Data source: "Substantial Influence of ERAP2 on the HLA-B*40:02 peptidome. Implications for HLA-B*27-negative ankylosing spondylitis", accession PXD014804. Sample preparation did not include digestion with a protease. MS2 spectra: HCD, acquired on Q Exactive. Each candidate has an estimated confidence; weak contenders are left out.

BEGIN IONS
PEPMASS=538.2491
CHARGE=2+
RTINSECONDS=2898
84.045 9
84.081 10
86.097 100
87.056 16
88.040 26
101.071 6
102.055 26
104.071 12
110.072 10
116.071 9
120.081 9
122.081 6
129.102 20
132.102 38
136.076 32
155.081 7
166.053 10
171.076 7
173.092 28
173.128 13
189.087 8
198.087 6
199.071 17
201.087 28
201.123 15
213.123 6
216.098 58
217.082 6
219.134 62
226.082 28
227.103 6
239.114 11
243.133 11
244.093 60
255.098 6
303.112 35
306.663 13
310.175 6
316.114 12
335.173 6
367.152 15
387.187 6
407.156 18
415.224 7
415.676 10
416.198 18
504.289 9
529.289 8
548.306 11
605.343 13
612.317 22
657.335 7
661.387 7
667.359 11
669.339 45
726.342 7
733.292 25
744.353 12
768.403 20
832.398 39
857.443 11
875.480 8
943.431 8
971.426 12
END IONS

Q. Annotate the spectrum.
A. imm E-H2O at 84.045, imm L/I at 86.097, a1 at 87.056, imm E at 102.055, imm H at 110.072, imm Y at 136.076, GP internal at 155.081, y1 at 166.053, a2 at 216.098, b2-H2O at 226.082, y2-CH4SO at 239.114, b2 at 244.093, y2 at 303.112, y5(2+) at 306.663, y6(2+) at 335.173, b3 at 407.156, y3 at 416.198, y6-CH4SO at 605.343, y5 at 612.317, y6 at 669.339, y7-CH4SO at 768.403, y7 at 832.398, y8-H2O at 943.431

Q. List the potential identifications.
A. NEYGPVLHM[Oxidation]
Reliability: firm, 99%

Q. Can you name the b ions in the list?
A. b2 and b3.

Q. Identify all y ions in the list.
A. y1, y2, y3, y5, y6 and y7.

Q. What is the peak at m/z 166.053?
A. m/z 166.053 is assigned as y1, that is, the last residue (M), charge 1+.